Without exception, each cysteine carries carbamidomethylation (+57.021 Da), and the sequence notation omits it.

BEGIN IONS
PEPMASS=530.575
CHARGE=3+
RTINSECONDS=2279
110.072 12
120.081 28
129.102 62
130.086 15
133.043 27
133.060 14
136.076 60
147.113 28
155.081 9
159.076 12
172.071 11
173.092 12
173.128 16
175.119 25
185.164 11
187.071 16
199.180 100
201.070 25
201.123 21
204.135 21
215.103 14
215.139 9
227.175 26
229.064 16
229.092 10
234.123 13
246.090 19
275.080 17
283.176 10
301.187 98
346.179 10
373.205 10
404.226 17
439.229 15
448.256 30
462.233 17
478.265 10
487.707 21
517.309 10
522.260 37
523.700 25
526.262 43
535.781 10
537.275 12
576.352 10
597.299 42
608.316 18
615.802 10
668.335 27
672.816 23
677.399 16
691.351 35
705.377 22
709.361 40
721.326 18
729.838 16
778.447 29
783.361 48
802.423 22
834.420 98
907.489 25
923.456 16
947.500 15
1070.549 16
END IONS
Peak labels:
147.113,y1
204.135,y2
301.187,y3
448.256,y4
576.352,y5
677.399,y6
778.447,y7
907.489,y8
1070.549,y9
535.781,y9++
672.816,y12++
729.838,y13++
246.090,b2
129.102,y1-H2O
130.086,y1-NH3
283.176,y3-H2O
721.326,y13-NH3++
229.064,b2-NH3
229.092,int. NGG
275.080,int. GGC
478.265,int. TTKF
120.081,Imm-F
133.043,Imm-C(cam)
136.076,Imm-Y
Peptide candidates:
  MNGGCYETTKFPGK (99%)
Modifications: only the fixed ones
Molecular formula: C68H104N18O22S2
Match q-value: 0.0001
Neutral mass: 1588.703 Da

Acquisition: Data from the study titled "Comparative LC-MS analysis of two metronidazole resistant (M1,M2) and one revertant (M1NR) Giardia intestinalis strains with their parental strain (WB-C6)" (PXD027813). The origin of the sample is Giardia lamblia ATCC 50803. Sample details: material: trophozoite cells; medium: TYI-S-33; strain: WB-C6; genotype: parental, metronidazole sensitive. Protease used: trypsin. MS2 spectra: HCD, acquired on Q Exactive Plus.